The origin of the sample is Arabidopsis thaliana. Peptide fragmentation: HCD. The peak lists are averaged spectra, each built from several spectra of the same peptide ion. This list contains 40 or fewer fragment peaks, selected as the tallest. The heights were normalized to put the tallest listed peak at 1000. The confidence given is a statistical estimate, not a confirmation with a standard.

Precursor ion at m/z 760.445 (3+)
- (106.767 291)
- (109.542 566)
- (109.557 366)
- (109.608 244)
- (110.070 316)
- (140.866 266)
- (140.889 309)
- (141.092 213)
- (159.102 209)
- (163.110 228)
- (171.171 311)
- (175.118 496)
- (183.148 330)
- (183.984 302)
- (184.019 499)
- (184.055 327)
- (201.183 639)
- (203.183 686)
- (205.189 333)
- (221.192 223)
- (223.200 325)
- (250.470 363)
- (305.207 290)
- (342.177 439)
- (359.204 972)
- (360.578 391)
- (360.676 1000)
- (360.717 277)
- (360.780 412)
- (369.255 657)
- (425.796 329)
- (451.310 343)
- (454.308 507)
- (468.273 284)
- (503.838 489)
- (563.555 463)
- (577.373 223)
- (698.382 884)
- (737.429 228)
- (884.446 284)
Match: (+304.21)-K(+304.21)IGVFIEGEPIEPSR
Assignment confidence: 99%
Modified residues: an iTRAQ 8-plex tag on the N-terminus and an iTRAQ 8-plex tag on K1
Elemental formula: C90[13C]14H171N25[15N]2O29
Monoisotopic mass: 2278.3146 Da
Matched intensity: 34%
Bonds covered: 9 of 14
Source protein: Acetyl-coenzyme A carboxylase carboxyl transferase subunit alpha, chloroplastic (CAC3, Q9LD43)
Residues: 404-418
Residues whose order the peaks leave open: I6-E7, G8-E9, P10-E12, P13-S14
Matched peaks: 359.204 -> y3, 698.382 -> y6, 369.255 -> b1^2+, 454.308 -> b3^2+, 175.118 -> y1, 503.838 -> b4^2+, 342.177 -> y3-NH3, 425.796 -> b2^2+, 305.207 -> whole tag, 884.446 -> y8, 577.373 -> b5^2+